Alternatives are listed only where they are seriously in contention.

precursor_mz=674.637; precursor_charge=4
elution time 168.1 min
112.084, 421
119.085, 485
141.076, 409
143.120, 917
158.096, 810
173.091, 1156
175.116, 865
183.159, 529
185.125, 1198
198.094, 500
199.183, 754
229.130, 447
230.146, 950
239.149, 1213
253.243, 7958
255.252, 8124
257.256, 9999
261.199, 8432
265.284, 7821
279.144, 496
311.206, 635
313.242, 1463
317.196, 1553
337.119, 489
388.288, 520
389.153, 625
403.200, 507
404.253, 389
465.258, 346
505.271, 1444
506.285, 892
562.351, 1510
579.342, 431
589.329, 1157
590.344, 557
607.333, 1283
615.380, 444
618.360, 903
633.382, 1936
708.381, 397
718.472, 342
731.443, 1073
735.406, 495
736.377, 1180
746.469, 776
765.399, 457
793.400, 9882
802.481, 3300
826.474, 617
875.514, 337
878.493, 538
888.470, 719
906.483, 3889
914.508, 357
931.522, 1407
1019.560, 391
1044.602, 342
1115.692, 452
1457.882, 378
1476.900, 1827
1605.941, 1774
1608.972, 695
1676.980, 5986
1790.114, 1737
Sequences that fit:
#1 (tmtpro)-SGGTEGLLAEK(tmtpro)LEALITQTR (almost certain)
Modified residues: a TMTpro tag on the N-terminus and a TMTpro tag on K11; Chemical formula: C105[13C]14H205N27[15N]4O38; Monoisotopic mass: 2694.5413 Da; Share of listed intensity explained: 40%; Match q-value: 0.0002
Assigned peaks: 175.116 y1, 505.271 y4, 506.285 b3, 579.342 a4, 589.329 b4-H2O, 607.333 b4, 615.380 int. AEK(tmtpro)-H2O, 618.360 y5, 633.382 int. AEK(tmtpro), 708.381 a5, 731.443 y6, 736.377 b5, 746.469 int. LAEK(tmtpro), 765.399 a6, 793.400 b6, 802.481 y7, 826.474 b11++, 878.493 a7, 888.470 b7-H2O, 906.483 b7, 931.522 y8, 1019.560 b8, 1044.602 y9, 1476.900 y10, 1605.941 y11, 1676.980 y12

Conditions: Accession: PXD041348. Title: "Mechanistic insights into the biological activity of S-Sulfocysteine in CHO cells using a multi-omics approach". Sample source (organism): Cricetulus griseus. Conditions of this sample: run type: fraction series; strain: CHO-K1 GS; material: cells; extract: tryptic peptides, high pH reversed-phase fraction; fraction: fraction 4. Enzyme used for proteolysis: trypsin. For these measurements the instrument was timsTOF Pro.